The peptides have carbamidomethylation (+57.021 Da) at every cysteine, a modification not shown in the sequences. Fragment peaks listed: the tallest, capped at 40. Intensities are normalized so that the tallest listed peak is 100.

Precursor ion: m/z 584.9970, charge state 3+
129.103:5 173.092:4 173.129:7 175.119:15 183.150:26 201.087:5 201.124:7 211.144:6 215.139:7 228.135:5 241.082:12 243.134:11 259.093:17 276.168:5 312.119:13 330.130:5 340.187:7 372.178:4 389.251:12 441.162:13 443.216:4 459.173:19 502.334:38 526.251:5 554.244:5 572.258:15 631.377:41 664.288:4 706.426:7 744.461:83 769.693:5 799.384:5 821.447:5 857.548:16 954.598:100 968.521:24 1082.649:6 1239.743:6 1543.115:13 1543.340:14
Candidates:
  EAEEIVQPIIEILTR, 99%
Formula: C78H133N19O26 | Precursor error: +1.3 ppm | Share of listed intensity explained: 82% | Bonds covered: 13 of 14 | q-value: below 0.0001 | Protein: ABC transporter, substrate-binding protein, thiB family (FUT82_04110, A0A0B7GV61) | Position in protein: 325-339 | Measured neutral mass: 1751.969 Da
Peak identities:
- 175.119: y1 +R
- 276.168: y2 +T
- 389.251: y3 +L
- 502.334: y4 +I
- 631.377: y5 +E
- 744.461: y6 +I
- 857.548: y7 +I
- 954.598: y8 +P
- 1082.649: y9 +Q
- 201.087: b2 +EA
- 330.130: b3 +E
- 459.173: b4 +E
- 572.258: b5 +I
- 799.384: b7 +VQ
- 312.119: b3-H2O
- 441.162: b4-H2O
- 554.244: b5-H2O
- 173.092: a2
- 183.150: int PI-CO
- 211.144: int PI
- 215.139: int LT
- 228.135: int VQ
- 241.082: int EE-H2O
- 243.134: int EI
- 259.093: int EE
- 372.178: int EEI
- 443.216: int AEEI

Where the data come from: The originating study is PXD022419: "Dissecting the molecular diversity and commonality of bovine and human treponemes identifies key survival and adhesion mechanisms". Sample conditions: organism: Treponema phagedenis; material: cell pellet. The digesting enzyme was trypsin. Mass spectrometer: Q Exactive.